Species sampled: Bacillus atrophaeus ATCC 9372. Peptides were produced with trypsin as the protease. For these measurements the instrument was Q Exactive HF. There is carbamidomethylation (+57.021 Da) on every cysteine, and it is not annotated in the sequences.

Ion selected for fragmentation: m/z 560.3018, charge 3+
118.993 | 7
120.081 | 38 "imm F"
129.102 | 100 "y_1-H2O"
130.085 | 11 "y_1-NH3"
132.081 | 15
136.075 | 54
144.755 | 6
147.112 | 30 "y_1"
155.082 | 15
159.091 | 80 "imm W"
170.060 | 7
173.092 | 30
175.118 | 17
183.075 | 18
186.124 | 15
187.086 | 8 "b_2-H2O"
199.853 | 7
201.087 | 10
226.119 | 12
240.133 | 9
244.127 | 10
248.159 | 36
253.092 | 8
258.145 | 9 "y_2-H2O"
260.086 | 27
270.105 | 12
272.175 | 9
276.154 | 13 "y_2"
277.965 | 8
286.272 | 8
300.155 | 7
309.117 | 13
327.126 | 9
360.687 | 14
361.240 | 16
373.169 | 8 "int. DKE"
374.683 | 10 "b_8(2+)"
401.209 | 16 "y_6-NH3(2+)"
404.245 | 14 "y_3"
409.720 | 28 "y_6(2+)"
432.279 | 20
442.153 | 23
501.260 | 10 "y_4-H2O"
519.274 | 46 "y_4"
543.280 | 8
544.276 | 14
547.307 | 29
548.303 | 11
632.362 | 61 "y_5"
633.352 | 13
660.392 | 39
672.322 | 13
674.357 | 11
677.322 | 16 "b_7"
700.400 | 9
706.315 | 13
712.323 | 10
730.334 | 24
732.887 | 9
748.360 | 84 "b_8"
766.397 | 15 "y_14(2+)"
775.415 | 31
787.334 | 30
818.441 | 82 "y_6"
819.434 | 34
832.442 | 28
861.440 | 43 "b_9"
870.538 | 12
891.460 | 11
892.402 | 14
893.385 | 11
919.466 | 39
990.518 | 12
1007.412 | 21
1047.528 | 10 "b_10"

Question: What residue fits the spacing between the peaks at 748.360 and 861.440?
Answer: Gap 113.080: leucine or isoleucine (L/I), residue mass 113.084.

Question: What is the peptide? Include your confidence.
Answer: FGKTEGGAIWLDKEK - 90%

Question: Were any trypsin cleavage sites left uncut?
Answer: The peptide has 2, after K3 and K13.